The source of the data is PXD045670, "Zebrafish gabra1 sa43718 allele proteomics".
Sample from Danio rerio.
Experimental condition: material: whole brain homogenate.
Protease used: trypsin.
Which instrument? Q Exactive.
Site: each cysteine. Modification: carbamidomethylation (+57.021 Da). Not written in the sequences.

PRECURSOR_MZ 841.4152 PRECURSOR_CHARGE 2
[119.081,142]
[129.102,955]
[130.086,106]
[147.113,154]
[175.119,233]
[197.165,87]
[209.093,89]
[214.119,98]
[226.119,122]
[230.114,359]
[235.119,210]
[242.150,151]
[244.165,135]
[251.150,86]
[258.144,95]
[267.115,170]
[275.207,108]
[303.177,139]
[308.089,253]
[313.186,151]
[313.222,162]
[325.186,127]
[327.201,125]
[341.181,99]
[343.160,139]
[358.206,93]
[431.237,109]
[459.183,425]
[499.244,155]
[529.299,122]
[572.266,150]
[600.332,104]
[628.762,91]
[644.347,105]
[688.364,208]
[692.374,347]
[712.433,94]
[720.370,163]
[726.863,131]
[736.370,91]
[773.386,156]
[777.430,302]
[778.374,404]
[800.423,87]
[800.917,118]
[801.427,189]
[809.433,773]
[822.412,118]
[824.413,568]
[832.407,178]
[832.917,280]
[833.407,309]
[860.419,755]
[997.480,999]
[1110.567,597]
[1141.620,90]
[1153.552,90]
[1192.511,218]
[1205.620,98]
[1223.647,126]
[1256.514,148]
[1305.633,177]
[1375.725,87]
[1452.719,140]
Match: TQNDILHSENVQAGR
P(correct): 0.99
PTMs: none
Molecular formula: C68H112N24O26
Monoisotopic mass: 1680.8180 Da
Mass error: -1.3 ppm
Explained intensity: 38%
Backbone bonds with an ion: 10 of 14
From protein: Ezrin a (ezra, Q503E6)
Measured neutral mass: 1680.816 Da
Ion assignments: 997.48 y9, 860.42 y8, 1110.57 y10, 459.18 b4, 230.11 b2, 832.92 p-H2O^2 13C, 175.12 y1, 832.41 p-H2O^2, 773.39 y7, 499.24 y9^2, 572.27 b5, 1452.72 y13, 303.18 y3, 343.16 int. NDI, 726.86 y13^2, 1223.65 y11, 822.41 b7, 431.24 y4, 644.35 y6